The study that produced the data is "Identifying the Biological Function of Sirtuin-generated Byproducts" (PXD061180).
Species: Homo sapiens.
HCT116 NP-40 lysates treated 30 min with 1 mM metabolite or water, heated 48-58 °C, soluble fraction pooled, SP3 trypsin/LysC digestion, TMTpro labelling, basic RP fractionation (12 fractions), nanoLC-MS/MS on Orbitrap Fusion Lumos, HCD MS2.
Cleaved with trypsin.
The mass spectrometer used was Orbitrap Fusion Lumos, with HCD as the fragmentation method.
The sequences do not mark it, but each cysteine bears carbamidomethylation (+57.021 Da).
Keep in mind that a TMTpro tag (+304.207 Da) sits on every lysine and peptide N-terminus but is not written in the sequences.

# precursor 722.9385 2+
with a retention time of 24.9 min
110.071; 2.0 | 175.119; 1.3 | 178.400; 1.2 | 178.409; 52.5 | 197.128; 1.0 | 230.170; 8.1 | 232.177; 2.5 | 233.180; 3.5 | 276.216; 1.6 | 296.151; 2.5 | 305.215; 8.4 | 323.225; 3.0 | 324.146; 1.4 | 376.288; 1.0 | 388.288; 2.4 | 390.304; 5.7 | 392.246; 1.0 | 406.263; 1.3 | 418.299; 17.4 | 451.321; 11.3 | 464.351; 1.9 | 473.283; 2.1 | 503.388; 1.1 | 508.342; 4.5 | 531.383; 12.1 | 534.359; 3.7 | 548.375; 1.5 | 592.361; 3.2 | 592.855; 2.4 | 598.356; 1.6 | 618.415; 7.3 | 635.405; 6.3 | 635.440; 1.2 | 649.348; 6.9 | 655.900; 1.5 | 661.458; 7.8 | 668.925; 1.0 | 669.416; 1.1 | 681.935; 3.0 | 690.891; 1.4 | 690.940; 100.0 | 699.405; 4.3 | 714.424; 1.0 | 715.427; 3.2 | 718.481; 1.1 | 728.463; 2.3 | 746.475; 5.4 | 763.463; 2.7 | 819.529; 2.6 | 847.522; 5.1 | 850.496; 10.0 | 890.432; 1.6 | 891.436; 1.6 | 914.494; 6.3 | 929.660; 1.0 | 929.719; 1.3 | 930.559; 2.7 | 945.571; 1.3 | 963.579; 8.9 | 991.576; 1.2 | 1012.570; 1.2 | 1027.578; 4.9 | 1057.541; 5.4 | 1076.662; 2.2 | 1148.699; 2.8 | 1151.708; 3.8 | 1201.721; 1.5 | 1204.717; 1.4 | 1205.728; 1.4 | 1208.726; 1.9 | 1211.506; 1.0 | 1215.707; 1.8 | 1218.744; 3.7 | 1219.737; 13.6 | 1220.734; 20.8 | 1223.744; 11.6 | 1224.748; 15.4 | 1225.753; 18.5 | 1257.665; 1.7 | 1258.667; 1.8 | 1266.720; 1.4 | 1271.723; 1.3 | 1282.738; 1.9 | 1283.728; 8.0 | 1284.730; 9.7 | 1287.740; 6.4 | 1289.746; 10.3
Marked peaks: 451.321 [y1 +K]; 598.356 [y2 +M(ox)]; 699.405 [y3 +T]; 914.494 [y5 +SQ]; 1027.578 [y6 +L]; 418.299 [b1 +L]; 531.383 [b2 +L]; 618.415 [b3 +S]; 746.475 [b4 +Q]; 847.522 [b5 +T]; 534.359 [y2-CH4SO]; 635.405 [y3-CH4SO]; 763.463 [y4-CH4SO]; 850.496 [y5-CH4SO]; 963.579 [y6-CH4SO]; 728.463 [b4-H2O]; 930.559 [b6-CH4SO]; 390.304 [a1]; 503.388 [a2]; 718.481 [a4]; 819.529 [a5]; 690.940 [prec-CH4SO++]; 714.424 [prec-NH3++]; 305.215 [whole tag]
Proposed peptide: LLSQTM(ox)K [confident, 99%]
PTMs: oxidation on M6
Formula: C51[13C]14H115N11[15N]4O18S
Monoisotopic mass: 1443.8616 Da
Mass error: +0.6 ppm
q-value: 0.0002
Species: Homo sapiens
Observed mass: 1443.862 Da
Stretches of unproven order: none